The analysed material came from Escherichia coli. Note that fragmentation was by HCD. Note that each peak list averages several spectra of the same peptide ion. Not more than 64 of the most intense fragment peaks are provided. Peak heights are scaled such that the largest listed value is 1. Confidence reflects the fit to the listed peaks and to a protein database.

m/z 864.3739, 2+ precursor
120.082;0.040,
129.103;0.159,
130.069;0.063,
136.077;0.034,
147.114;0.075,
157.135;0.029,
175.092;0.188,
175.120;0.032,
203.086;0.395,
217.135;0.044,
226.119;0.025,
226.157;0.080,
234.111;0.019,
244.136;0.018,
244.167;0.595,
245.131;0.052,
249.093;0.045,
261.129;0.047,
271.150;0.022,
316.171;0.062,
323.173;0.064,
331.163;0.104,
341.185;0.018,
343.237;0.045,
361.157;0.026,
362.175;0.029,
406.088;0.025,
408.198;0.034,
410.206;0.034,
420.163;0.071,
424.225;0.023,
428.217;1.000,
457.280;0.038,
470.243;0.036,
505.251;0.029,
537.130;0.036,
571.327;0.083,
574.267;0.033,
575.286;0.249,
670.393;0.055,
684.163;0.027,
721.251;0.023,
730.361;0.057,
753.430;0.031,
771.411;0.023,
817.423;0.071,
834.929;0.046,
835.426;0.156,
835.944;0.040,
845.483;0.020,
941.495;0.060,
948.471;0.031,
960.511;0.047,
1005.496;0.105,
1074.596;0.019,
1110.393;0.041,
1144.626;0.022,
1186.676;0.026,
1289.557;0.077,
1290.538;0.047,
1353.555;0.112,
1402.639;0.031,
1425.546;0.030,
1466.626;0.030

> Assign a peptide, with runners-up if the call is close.
MAIC[Carbamidomethyl]GSCGMM[Oxidation]VNNVPK - 0.95; or MAIC[Carbamidomethyl]GSCGM[Oxidation]MVNNVPK - 0.05
Localization is not certain.

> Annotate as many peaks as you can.
244.167  y2
203.086  b2
175.092  a2
129.103  y1-H2O
1005.496  y9
571.327  y5
226.157  y2-H2O
147.114  y1
817.423  y7
316.171  b3
941.495  y9-CH4SO
670.393  y6
343.237  y3
457.280  y4
753.430  y7-CH4SO
948.471  y8
361.157  int M[Oxidation]VN

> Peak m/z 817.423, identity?
m/z: 817.423 | Ion: y7 | Description: the last 7 residues (MVNNVPK), charge 1+

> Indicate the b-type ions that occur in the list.
b2 and b3.

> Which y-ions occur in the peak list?
y1, y2, y3, y4, y5, y6, y7, y8 and y9.